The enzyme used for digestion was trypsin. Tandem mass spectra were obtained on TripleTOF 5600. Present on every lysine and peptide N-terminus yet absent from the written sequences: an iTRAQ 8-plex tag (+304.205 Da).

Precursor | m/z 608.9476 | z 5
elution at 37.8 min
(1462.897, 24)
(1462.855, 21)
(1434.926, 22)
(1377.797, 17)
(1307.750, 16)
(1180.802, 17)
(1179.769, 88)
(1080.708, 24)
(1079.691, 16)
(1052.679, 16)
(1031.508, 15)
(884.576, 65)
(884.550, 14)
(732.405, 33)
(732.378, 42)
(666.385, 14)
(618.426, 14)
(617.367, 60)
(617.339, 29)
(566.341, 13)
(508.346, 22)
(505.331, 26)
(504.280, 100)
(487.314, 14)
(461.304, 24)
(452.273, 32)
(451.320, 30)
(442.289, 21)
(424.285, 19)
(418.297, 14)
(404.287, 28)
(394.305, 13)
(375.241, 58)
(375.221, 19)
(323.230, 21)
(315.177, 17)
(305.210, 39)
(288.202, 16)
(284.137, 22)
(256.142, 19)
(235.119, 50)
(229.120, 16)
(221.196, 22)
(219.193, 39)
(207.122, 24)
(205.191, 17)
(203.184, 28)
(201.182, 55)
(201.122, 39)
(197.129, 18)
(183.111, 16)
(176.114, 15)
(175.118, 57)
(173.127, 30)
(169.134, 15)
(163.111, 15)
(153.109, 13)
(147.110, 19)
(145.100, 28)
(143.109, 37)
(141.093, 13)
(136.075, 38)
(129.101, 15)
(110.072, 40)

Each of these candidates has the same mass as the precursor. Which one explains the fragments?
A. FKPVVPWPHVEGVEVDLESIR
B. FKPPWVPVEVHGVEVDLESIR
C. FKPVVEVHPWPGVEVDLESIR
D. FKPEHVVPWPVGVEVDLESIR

A = FKPVVPWPHVEGVEVDLESIR.

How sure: confident
Explained peaks: 504.28 -> y(4), 1179.77 -> b(5), 884.58 -> b(2), 617.37 -> y(5), 375.24 -> y(3), 175.12 -> y(1), 732.38 -> y(6), 110.07 -> imm(H), 305.21 -> tag ion, 452.27 -> b(1), 1080.71 -> b(4), 1462.90 -> b(7), 424.29 -> a(1), 288.20 -> y(2), 566.34 -> b(9)+++